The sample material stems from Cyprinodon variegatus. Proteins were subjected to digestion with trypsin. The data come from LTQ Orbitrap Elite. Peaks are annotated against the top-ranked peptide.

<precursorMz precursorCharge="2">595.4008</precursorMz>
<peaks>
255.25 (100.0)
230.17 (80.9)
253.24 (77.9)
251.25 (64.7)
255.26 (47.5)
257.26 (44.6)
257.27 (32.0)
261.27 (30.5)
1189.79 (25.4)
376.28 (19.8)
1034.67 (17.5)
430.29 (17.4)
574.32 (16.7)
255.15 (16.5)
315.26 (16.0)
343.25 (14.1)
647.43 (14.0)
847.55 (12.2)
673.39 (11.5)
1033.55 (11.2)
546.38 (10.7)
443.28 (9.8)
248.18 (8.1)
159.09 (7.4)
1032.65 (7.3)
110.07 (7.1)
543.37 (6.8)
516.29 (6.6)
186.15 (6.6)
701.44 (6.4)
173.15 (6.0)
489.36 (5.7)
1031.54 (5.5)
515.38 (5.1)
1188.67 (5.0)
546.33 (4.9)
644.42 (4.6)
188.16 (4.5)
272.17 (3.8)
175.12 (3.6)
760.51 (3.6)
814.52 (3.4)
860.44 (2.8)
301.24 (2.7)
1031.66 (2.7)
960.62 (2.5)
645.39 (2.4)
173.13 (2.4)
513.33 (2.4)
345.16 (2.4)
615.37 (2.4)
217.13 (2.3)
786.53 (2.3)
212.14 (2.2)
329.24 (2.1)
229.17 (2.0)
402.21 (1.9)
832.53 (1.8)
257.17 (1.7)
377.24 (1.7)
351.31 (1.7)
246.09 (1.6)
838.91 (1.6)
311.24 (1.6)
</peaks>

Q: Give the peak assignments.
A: 376.28 is y1 +K[TMT6plex] | 489.36 is y2 +L | 546.38 is y3 +G | 647.43 is y4 +T | 760.51 is y5 +I | 847.55 is y6 +S | 343.25 is b1 +[TMT6plex]-I | 430.29 is b2 +S | 543.37 is b3 +I | 644.42 is b4 +T | 701.44 is b5 +G | 814.52 is b6 +L | 315.26 is a1 | 515.38 is a3 | 786.53 is a6 | 1189.79 is prec | 230.17 is cleaved tag

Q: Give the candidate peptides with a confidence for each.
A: [TMT6plex]-ISITGLK[TMT6plex]
Confidence: 98%
Other contenders: n/a

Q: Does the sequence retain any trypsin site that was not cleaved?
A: Missed sites: 0.